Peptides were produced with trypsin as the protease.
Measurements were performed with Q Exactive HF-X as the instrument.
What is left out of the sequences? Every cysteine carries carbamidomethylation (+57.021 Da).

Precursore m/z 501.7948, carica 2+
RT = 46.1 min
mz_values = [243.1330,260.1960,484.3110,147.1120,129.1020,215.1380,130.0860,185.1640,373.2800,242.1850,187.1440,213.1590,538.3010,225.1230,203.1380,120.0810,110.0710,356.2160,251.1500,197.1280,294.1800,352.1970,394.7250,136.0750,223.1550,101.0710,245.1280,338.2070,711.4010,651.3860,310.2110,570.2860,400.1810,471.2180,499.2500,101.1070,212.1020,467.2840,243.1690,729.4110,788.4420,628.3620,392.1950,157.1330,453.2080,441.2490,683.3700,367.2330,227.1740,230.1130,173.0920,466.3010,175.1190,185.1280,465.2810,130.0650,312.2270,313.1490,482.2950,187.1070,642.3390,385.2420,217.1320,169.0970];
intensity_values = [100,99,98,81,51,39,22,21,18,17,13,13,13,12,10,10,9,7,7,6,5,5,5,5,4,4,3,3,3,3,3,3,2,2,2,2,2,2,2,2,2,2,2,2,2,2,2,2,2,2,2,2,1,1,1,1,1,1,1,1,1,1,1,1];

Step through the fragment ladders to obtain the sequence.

From precursor m/z 501.7948 and charge 2+, the neutral mass comes to 1001.575 Da.

y series, read from the C-terminus, beginning at water plus a proton (19.018):
y1 147.1120: +128.0942 = K
y2 294.1800: +147.0680 = F
y3 441.2490: +147.0690 = F
y4 538.3010: +97.0520 = P
y5 651.3860: +113.0850 = L/I
y6 788.4420: +137.0560 = H
Final y -> MH+: 214.14 = a gap that may be L/I + T (this step gives no order)

b ladder as read from the N-terminus, with a proton (1.007) as the base:
b2 215.1380: +214.1307 = a gap that may be L/I + T (this step gives no order)
b3 352.1970: +137.0590 = H
b4 465.2810: +113.0840 = L/I

From these steps alone: {214.1307}HLPFFK. L = Leu or Ile.

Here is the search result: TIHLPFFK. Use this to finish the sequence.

214.1307: TI, 214.132 by calculation
Its calculated mass is 1001.570 Da, and the precursor gives 1001.575.

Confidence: firm, 99%
Interpreted peaks: {"y1": 147.1120, "y2": 294.1800, "y3": 441.2490, "y4": 538.3010, "y5": 651.3860, "y6": 788.4420, "y6^2+": 394.7250, "b2": 215.1380, "b3": 352.1970, "b4": 465.2810, "y1-18": 129.1020, "y1-17": 130.0860, "b2-18": 197.1280, "a2": 187.1440, "PFF internal": 392.1950, "immonium K": 101.1070, "immonium H": 110.0710, "immonium F": 120.0810}